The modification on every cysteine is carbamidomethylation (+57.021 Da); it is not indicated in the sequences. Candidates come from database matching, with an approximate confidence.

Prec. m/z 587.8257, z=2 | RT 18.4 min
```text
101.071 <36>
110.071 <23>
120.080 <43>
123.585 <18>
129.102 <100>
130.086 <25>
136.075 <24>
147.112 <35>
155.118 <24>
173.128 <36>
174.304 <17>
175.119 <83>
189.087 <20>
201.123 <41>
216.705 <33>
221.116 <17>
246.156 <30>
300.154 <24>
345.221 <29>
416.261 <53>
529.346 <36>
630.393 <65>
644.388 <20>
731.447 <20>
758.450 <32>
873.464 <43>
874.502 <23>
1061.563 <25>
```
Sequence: LSTDQTLAVAR
ID confidence: 99%
Mods: none | Calculated monoisotopic mass: 1173.6354 Da | Source protein: 26S proteasome regulatory subunit 7 homolog (H312_01220, A0A059F2V3) | Protein positions: 67-77 | Observed mass: 1173.637 Da | Stretches of unproven order: T3-D4
Interpreted peaks: 101.071 = imm(Q), 173.128 = a2, 175.119 = y1, 189.087 = internal ST, 201.123 = b2, 246.156 = y2, 345.221 = y3, 416.261 = y4, 529.346 = y5, 630.393 = y6, 758.450 = y7, 1061.563 = y10

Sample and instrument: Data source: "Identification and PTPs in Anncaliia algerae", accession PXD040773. Sample source (organism): Anncaliia algerae. Recorded for this sample: material: purified polar tubes from germinated spores; extract: total extract: 2.5% SDS with 100 mM DTT. enzyme=trypsin. Fragment spectra were generated by HCD and measured on Q Exactive HF.